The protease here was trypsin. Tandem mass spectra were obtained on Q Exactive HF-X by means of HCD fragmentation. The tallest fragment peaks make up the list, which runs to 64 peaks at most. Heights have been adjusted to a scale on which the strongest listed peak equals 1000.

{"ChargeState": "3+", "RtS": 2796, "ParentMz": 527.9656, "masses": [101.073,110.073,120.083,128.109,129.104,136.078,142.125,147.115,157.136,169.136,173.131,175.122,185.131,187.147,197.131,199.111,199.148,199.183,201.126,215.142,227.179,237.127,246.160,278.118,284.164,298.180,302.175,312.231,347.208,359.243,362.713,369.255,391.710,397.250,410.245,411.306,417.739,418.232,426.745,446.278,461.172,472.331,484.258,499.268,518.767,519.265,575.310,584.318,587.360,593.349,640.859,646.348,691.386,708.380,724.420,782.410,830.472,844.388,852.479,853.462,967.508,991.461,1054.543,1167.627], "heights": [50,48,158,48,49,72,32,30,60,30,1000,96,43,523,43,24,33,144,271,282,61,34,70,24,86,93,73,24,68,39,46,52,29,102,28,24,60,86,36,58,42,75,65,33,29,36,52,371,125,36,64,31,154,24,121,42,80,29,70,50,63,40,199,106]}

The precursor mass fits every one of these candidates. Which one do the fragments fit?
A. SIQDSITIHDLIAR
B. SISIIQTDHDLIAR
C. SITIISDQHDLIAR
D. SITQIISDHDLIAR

C
The counts of b and y ions that match are 9 for A, 9 for B, 18 for C and 11 for D.

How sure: near certain
Annotation: Imm-Q at 101.073 | Imm-H at 110.073 | internal IA-CO at 157.136 | a2 at 173.131 | y1 at 175.122 | internal IA at 185.131 | internal IT-CO at 187.147 | internal IT-H2O at 197.131 | internal II-CO at 199.183 | b2 at 201.126 | internal IT at 215.142 | internal II at 227.179 | y2 at 246.160 | b3-H2O at 284.164 | b3 at 302.175 | y3 at 359.243 | y6(2+) at 362.713 | b4-H2O at 397.250 | y7-H2O(2+) at 417.739 | y7-NH3(2+) at 418.232 | y7(2+) at 426.745 | y4 at 472.331 | y8(2+) at 484.258 | y9-H2O(2+) at 518.767 | y9-NH3(2+) at 519.265 | y10-H2O(2+) at 575.310 | y10(2+) at 584.318 | y5 at 587.360 | y11(2+) at 640.859 | y12(2+) at 691.386 | y6 at 724.420 | y7 at 852.479 | y8 at 967.508 | y9 at 1054.543 | y10 at 1167.627